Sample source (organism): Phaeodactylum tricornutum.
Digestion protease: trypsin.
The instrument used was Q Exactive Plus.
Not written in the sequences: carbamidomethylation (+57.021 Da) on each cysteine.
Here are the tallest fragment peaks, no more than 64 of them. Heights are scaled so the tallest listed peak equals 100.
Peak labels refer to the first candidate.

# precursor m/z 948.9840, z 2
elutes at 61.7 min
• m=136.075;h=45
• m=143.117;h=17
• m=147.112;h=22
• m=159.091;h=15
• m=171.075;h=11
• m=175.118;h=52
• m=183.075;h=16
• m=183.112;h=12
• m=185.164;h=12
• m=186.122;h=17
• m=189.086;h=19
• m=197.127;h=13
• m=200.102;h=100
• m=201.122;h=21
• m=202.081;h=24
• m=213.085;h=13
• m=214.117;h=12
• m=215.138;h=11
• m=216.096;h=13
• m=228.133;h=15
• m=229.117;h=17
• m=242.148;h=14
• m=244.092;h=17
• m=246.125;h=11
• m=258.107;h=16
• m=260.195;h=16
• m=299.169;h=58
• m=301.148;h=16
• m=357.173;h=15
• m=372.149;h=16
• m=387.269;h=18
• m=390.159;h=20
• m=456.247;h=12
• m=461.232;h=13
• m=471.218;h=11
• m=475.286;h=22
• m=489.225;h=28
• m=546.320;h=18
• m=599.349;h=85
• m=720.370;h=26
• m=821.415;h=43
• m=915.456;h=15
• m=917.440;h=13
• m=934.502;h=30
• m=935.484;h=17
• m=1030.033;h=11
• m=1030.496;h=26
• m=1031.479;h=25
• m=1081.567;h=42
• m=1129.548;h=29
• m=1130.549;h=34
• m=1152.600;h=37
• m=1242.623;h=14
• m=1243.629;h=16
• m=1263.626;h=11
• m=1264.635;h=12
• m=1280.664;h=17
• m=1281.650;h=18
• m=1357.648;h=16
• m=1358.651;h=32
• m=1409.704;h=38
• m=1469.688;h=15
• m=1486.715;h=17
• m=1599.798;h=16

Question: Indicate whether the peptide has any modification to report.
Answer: No, there is none to report.

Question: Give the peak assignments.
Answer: 175.118 = y1 +R, 387.269 = y3 +VL, 599.349 = y5 +PD, 915.456 = y8 +NSD, 1030.496 = y9 +D, 1129.548 = y10 +V, 1242.623 = y11 +I, 1357.648 = y12 +D, 200.102 = b2 +AQ, 299.169 = b3 +V, 183.075 = b2-NH3, 357.173 = internal LQD, 456.247 = internal VLQD, 1130.549 = y10 13C, 1243.629 = y11 13C

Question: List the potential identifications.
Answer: {"AQVLQDIVDNSDPDVLR": "99%"}

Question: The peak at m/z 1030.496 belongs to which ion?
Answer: Peak at m/z 1030.496, assigned y9: the last 9 residues (DNSDPDVLR), charge 1+.